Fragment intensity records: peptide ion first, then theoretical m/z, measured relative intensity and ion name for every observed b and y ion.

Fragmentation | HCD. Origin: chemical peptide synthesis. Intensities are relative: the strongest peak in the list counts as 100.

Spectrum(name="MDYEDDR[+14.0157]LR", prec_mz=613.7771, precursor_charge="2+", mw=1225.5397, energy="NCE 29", mz=[175.12, 247.07, 287.18, 288.20, 344.69, 409.21, 410.14, 458.32, 490.74, 539.18, 548.26, 573.35, 654.21, 769.23, 939.35, 1052.44], intensity=[8, 7, 20, 2, 7, 2, 4, 7, 100, 1, 5, 2, 1, 2, 2, 3], ion=["y1", "b2", "y4²⁺", "y2", "y5²⁺", "y6²⁺", "b3", "y3", "y7²⁺", "b4", "y8²⁺", "y4", "b5", "b6", "b7", "b8"])

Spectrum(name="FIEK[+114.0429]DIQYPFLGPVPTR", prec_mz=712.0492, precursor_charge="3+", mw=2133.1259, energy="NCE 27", mz=[175.12, 261.16, 285.17, 313.68, 370.23, 373.22, 390.20, 430.73, 472.29, 492.29, 494.76, 569.34, 573.82, 576.29, 624.82, 626.36, 632.34, 698.35, 739.45, 754.89, 860.45, 872.97, 886.51, 937.49, 983.57, 988.51, 1146.63, 1151.57, 1248.63, 1274.69, 1395.69, 1502.80, 1565.80], intensity=[2, 14, 10, 3, 2, 21, 4, 2, 2, 38, 4, 48, 14, 5, 5, 100, 2, 4, 43, 1, 6, 2, 18, 5, 66, 18, 10, 21, 2, 2, 4, 1, 1], ion=["y1", "b2", "y5²⁺", "y6²⁺", "y7²⁺", "y3", "b3", "b6²⁺", "y4", "y9²⁺", "b7²⁺", "y5", "y10²⁺", "b8²⁺", "b9²⁺", "y6", "b4", "b10²⁺", "y7", "b11²⁺", "b6", "y14²⁺", "y8", "y15²⁺", "y9", "b7", "y10", "b8", "b9", "y11", "b10", "y13", "b12"])

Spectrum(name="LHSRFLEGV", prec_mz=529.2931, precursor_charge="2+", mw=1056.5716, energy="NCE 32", mz=[118.09, 175.11, 251.15, 304.15, 321.18, 338.18, 377.72, 442.24, 470.75, 472.75, 494.28, 641.35, 720.40, 754.44, 807.44, 883.48, 940.50, 944.49], intensity=[12, 16, 46, 2, 7, 3, 6, 16, 11, 74, 3, 7, 6, 10, 100, 16, 9, 12], ion=["y1", "y2", "b2", "y3", "b5²⁺", "b3", "b6²⁺", "b7²⁺", "b8²⁺", "y8²⁺", "b4", "b5", "y6", "b6", "y7", "b7", "b8", "y8"])

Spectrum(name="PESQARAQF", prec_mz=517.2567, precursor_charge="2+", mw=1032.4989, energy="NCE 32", mz=[166.09, 227.10, 294.14, 314.13, 335.17, 365.18, 370.69, 434.72, 442.19, 513.23, 521.28, 592.32, 669.33, 720.38, 740.37, 807.41, 868.43], intensity=[39, 23, 2, 22, 1, 1, 4, 10, 7, 2, 22, 67, 10, 100, 11, 1, 14], ion=["y1", "b2", "y2", "b3", "b6²⁺", "y3", "b7²⁺", "b8²⁺", "b4", "b5", "y4", "y5", "b6", "y6", "b7", "y7", "b8"])